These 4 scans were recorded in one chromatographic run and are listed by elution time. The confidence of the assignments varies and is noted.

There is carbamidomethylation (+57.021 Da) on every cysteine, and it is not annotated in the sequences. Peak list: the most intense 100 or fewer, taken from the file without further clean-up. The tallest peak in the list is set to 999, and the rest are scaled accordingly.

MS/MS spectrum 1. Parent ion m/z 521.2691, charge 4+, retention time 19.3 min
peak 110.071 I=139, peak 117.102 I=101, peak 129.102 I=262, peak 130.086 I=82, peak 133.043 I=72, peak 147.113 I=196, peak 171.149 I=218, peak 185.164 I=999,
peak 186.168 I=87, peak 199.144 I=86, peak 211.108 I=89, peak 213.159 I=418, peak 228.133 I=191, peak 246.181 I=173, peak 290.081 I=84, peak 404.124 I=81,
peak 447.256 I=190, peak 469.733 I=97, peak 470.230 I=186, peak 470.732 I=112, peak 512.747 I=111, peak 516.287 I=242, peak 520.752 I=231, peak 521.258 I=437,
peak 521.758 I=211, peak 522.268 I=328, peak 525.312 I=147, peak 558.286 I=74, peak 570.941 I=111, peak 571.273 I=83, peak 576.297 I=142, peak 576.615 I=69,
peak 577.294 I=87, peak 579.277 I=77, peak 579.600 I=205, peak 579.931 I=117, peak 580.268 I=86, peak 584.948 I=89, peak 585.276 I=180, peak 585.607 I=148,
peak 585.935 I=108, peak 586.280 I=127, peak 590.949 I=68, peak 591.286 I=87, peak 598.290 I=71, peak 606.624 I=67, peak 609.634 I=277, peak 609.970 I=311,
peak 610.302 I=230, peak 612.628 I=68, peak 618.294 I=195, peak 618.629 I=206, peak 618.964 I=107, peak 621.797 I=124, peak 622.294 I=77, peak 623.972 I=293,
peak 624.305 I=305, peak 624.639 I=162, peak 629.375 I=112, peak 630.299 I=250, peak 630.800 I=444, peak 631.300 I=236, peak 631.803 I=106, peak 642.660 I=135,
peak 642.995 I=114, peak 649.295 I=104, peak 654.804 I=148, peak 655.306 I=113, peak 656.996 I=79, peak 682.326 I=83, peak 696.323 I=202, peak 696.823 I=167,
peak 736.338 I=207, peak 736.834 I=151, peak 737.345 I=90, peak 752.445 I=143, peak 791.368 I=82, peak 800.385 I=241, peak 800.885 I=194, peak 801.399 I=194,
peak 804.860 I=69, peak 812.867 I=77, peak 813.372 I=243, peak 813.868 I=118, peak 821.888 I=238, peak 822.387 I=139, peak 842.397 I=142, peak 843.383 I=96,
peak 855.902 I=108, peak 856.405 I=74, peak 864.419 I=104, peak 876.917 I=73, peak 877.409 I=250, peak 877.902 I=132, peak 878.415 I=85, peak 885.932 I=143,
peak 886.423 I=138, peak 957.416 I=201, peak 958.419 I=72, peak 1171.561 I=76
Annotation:
m/z 147.113: y1 +K
m/z 246.181: y2 +V
m/z 649.295: y5 +NCE
m/z 843.383: y7 +GH
m/z 957.416: y8 +N
m/z 1171.561: y10 +TI
m/z 654.804: y11^2 +H
m/z 736.338: y12^2 +Y
m/z 821.888: y13^2 +K[Carbamyl]
m/z 590.949: y14^3 +Q
m/z 623.972: y15^3 +V
m/z 656.996: y16^3 +V
m/z 213.159: b2 +IV
m/z 129.102: y1-H2O
m/z 130.086: y1-NH3
m/z 813.372: y13-NH3^2
m/z 876.917: y14-H2O^2
m/z 877.409: y14-NH3^2
m/z 447.256: b7-H2O^2
m/z 185.164: a2
m/z 404.124: internal-NCE
m/z 110.071: immonium H
m/z 133.043: immonium C(cam)
m/z 186.168: a2 M+1
m/z 591.286: y14^3 M+1
m/z 624.305: y15^3 M+1
m/z 624.639: y15^3 M+2
m/z 655.306: y11^2 M+1
m/z 736.834: y12^2 M+1
m/z 813.868: y13-NH3^2 M+1
m/z 822.387: y13^2 M+1
m/z 958.419: y8 M+1
Likeliest peptide: IVVQK[Carbamyl]YHTINGHNCEVK
Confidence in the match: good
Close rivals: none found
Molecular formula: C90H144N28O27S | Calculated monoisotopic mass: 2081.0476 Da | Mass error: -0.2 ppm | Backbone bonds with an ion: 12 of 16 | Species: Homo sapiens | Neutral mass: 2081.047 Da

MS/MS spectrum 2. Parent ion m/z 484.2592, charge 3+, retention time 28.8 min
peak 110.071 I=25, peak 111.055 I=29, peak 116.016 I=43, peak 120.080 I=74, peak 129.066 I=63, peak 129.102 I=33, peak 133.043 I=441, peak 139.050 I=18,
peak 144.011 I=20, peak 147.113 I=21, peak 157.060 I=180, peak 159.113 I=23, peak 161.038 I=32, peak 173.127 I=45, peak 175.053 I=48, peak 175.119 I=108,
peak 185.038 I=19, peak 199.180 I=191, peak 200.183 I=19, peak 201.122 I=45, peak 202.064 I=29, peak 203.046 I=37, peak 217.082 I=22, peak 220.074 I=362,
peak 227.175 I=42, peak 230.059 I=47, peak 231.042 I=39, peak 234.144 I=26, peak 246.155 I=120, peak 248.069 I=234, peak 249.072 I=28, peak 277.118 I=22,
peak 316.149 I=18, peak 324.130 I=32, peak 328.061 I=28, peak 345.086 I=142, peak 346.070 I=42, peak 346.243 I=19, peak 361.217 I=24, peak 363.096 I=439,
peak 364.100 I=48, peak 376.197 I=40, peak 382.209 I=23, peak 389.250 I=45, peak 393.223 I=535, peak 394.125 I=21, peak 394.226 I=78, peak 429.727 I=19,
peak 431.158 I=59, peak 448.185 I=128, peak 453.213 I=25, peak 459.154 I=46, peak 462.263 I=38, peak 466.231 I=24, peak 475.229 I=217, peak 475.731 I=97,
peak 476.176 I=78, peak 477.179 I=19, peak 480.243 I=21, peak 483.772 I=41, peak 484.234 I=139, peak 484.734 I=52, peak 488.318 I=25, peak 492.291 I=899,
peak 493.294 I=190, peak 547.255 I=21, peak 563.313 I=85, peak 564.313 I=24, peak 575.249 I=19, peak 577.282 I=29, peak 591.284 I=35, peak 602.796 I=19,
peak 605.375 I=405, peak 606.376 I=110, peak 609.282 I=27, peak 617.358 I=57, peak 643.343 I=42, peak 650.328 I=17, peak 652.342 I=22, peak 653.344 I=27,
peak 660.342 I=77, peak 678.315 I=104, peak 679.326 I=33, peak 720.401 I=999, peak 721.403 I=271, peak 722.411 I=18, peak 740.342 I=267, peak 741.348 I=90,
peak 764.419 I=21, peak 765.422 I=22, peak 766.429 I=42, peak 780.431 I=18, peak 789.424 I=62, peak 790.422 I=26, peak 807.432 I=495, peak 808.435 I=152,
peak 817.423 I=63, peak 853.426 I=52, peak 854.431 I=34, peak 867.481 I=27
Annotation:
m/z 147.113: y1 +K
m/z 389.250: y3 +AK[Carbamyl]
m/z 488.318: y4 +V
m/z 324.130: b3 +GEH
m/z 591.284: b6 +PGL
m/z 678.315: b7 +S
m/z 129.102: y1-H2O
m/z 643.343: y6-NH3
m/z 650.328: a7
m/z 110.071: immonium H
Likeliest peptide: GEHPGLSIGDVAK[Carbamyl]K
Confidence in the match: speculative
Close rivals: none found
Neutral mass: 1449.756 Da

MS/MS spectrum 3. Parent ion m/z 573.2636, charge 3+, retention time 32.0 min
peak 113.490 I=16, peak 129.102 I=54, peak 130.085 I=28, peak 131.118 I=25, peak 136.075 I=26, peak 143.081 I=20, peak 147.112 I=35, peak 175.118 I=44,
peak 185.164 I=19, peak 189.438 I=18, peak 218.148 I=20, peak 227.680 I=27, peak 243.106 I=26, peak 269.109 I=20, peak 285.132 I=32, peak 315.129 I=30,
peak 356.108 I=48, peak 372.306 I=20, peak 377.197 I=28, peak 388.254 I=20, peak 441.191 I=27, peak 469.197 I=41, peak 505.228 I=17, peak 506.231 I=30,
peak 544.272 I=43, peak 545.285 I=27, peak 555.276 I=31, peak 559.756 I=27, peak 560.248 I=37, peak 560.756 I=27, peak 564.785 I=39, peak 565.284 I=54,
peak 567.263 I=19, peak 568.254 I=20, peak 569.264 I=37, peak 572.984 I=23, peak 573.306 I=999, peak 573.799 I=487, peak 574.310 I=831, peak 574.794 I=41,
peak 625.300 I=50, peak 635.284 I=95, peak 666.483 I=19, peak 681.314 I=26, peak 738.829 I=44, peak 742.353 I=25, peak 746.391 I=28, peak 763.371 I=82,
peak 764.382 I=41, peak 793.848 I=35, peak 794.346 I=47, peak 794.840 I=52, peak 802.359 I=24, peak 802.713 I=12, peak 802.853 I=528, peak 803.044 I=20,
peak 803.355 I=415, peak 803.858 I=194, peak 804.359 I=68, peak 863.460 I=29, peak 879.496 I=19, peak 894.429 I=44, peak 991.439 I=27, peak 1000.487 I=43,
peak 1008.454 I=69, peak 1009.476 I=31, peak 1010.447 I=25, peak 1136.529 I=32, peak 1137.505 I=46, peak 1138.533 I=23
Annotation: nothing assigned
Likeliest peptide: none found
Neutral mass: 1716.769 Da

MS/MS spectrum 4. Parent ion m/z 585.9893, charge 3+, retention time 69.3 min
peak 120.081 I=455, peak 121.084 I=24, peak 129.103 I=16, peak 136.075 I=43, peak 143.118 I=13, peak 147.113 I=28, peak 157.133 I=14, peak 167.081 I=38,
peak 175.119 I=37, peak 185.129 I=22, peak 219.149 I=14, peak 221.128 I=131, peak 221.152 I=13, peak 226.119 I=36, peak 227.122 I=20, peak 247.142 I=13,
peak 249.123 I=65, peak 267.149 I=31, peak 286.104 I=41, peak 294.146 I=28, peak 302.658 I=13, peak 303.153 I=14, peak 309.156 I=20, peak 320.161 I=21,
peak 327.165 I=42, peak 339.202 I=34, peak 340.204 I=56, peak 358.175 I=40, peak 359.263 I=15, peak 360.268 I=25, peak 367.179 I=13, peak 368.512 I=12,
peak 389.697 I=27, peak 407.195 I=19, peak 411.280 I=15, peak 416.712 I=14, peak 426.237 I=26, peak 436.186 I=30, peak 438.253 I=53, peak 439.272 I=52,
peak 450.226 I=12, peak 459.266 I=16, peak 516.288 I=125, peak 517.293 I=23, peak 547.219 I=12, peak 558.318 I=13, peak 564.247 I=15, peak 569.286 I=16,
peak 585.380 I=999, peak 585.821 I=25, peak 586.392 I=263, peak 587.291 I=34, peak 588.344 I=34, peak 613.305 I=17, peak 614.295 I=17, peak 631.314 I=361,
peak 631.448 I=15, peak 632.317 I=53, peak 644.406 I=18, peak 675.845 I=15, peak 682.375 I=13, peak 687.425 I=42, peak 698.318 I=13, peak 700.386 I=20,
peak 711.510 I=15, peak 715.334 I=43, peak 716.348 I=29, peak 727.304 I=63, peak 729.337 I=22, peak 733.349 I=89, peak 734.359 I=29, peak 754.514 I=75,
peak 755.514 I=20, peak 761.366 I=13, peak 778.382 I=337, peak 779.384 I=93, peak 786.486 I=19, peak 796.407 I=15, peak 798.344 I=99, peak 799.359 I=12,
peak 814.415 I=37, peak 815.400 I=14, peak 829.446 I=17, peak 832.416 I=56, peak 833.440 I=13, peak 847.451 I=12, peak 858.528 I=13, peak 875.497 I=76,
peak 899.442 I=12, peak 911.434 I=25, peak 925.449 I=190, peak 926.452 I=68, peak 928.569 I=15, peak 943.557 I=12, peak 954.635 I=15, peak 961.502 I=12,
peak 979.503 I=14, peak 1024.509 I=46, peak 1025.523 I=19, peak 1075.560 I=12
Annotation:
m/z 175.119: y1 +R
m/z 588.344: y4 +EK[Carbamyl]I
m/z 687.425: y5 +V
m/z 786.486: y6 +V
m/z 928.569: y8 +AA
m/z 729.337: b8
m/z 899.442: b10 +VA
Likeliest peptide: AAQLCGAGVAAVVEK[Carbamyl]IR
Confidence in the match: tentative
Close rivals: none found
Neutral mass: 1754.946 Da

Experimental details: The biological material was derived from Homo sapiens. Experimental condition: material: colon biopsy tissue; clinical group: severe ulcerative colitis; treatment: none (no infliximab history). Digestion protease: trypsin. Instrument: Orbitrap Exploris 480; fragmentation: HCD.